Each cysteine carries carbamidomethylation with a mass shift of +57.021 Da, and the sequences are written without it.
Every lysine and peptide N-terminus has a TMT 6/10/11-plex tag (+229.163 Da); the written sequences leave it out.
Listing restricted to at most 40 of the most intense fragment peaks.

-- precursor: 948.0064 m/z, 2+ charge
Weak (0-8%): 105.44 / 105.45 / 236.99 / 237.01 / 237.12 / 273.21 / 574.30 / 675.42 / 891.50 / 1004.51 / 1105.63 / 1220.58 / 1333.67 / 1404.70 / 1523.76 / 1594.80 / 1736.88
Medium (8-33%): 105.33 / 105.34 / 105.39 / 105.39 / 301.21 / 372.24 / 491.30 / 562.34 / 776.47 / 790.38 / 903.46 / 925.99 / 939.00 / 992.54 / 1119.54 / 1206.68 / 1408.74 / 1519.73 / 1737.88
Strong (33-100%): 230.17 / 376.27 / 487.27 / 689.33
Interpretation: AADSDTITDTIADK
Confidence: confident
Close rivals: none found
Theoretical neutral mass: 1893.9937 Da | Mass error: +2.4 ppm | Bond coverage: 13 of 13 | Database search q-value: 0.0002 | Taxon: Oceanidesulfovibrio marinus
Fragment ions:
230.17: tag ion
273.21: a1
301.21: b1
372.24: b2
376.27: y1
487.27: b3
491.30: y2
562.34: y3
574.30: b4
675.42: y4
689.33: b5
776.47: y5
790.38: b6
891.50: y6
903.46: b7
939.00: precursor-H2O 2+
992.54: y7
1004.51: b8
1105.63: y8
1119.54: b9
1206.68: y9
1220.58: b10
1333.67: b11
1404.70: b12
1408.74: y11
1519.73: b13
1523.76: y12
1594.80: y13

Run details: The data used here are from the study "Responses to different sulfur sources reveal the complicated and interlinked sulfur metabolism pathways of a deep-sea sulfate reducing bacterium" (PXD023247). The sample originates from Oceanidesulfovibrio marinus. Sample details: run type: fraction series; strain: CS1; material: cells. The digest was prepared with trypsin. Which instrument and fragmentation? Q Exactive Plus and HCD.